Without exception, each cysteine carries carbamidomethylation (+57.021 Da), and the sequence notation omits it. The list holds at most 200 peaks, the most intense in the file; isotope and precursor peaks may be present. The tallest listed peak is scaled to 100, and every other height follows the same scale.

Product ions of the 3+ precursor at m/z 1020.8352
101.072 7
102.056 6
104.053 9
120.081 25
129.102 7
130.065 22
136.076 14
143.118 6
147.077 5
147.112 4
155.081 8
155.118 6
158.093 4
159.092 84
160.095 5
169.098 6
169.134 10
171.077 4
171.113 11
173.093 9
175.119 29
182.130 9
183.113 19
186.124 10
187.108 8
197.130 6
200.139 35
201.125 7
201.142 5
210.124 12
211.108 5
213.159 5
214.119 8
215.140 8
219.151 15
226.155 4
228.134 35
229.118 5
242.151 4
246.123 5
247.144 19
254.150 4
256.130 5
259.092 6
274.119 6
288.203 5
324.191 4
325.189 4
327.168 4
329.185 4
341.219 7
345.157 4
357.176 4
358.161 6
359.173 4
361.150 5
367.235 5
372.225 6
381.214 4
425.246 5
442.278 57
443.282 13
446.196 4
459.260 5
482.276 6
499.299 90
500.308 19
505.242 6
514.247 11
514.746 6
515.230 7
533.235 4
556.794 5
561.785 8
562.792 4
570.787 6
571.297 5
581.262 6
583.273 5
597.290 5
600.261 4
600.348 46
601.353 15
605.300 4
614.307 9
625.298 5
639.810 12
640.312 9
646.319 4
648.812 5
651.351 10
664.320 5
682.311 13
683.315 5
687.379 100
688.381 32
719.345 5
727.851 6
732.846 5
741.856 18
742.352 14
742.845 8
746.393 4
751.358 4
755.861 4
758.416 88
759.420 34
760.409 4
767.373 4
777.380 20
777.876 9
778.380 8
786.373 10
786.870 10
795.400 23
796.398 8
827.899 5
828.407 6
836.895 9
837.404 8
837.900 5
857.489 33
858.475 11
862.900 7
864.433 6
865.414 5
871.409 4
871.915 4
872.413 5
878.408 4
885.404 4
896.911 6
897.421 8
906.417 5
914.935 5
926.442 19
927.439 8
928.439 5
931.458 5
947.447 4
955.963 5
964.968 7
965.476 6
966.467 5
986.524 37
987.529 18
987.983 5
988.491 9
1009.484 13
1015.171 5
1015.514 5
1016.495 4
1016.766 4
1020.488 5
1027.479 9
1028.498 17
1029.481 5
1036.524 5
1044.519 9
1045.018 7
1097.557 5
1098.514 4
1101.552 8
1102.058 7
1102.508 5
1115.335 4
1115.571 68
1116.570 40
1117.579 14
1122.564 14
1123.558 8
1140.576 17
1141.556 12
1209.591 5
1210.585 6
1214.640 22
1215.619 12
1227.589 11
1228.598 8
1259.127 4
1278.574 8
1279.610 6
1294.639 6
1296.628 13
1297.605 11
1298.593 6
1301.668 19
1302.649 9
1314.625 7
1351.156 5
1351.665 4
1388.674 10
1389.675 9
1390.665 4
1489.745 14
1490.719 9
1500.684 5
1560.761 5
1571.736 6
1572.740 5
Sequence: AVASHDTIMTLSSWATSSVEEVASTGPGIR - 99%
Modified residues: none
Chemical formula: C130H210N36O47S
Theoretical neutral mass: 3059.4870 Da
Precursor mass error: -1.0 ppm
Stretches of unproven order: A1-V2, H5-D6, P27-G28
Fragment ions:
- immonium E, 102.06
- immonium M, 104.05
- a2, 143.12
- GP internal, 155.08
- y1-17, 158.09
- immonium W, 159.09
- immonium W iso1, 160.10
- SV-18 internal, 169.10
- b2, 171.11
- AT internal, 173.09
- y1, 175.12
- LS-18 internal, 183.11
- SV internal, 187.11
- TI-18 internal, 197.13
- LS internal, 201.13
- VE-18 internal, 211.11
- TI internal, 215.14
- VE internal, 229.12
- b3, 242.15
- SW-28 internal, 246.12
- TGP internal, 256.13
- EE internal, 259.09
- SW internal, 274.12
- y2, 288.20
- GPGI internal, 325.19
- b4, 329.19
- SWA internal, 345.16
- VEE internal, 358.16
- WAT internal, 359.17
- SSW internal, 361.15
- y4-17, 425.25
- y4, 442.28
- y4 iso1, 443.28
- y5-17, 482.28
- y5, 499.30
- b10-18^2, 505.24
- b10^2, 514.25
- b10^2 iso1, 514.75
- b11-18^2, 561.79
- b11^2, 570.79
- b6, 581.26
- y6, 600.35
- y6 iso1, 601.35
- b12-18^2, 605.30
- b12^2, 614.31
- b13-18^2, 648.81
- b7, 682.31
- b7 iso1, 683.32
- y7, 687.38
- y7 iso1, 688.38
- b14-18^2, 741.86
- b14-18^2 iso1, 742.35
- y8, 758.42
- y8 iso1, 759.42
- b8-18, 777.38
- b8-18 iso1, 778.38
- b15^2, 786.37
- b15^2 iso1, 786.87
- b8, 795.40
- b8 iso1, 796.40
- b16-18^2, 827.90
- b16-18^2 iso1, 828.41
- b16^2, 836.90
- b16^2 iso1, 837.40
- b16^2 iso2, 837.90
- y9, 857.49
- y17-17^2, 865.41
- b17-18^2, 871.41
- b17-18^2 iso1, 871.92
- b17-18^2 iso2, 872.41
- b18-18^2, 914.94
- b9, 926.44
- b9 iso1, 927.44
- b9 iso2, 928.44
- y10, 986.52
- y10 iso1, 987.53
- b10-18, 1009.48
- precursor-17^3, 1015.17
- b10, 1027.48
- y11-18, 1097.56
- b21^2, 1102.51
- y11, 1115.57
- y11 iso1, 1116.57
- y11 iso2, 1117.58
- b11-18, 1122.56
- b11-18 iso1, 1123.56
- b11, 1140.58
- b12-18, 1209.59
- b12-18 iso1, 1210.59
- y12, 1214.64
- b12, 1227.59
- b12 iso1, 1228.60
- b13-18, 1296.63
- y13, 1301.67
- b13, 1314.63
- y15, 1489.75
- y16, 1560.76
- b15, 1571.74
- b15 iso1, 1572.74

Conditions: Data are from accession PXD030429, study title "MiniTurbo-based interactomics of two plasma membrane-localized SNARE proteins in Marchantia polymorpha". The sample analysed here came from Marchantia polymorpha. Digestion: trypsin. MS/MS on Q Exactive, fragmentation by HCD.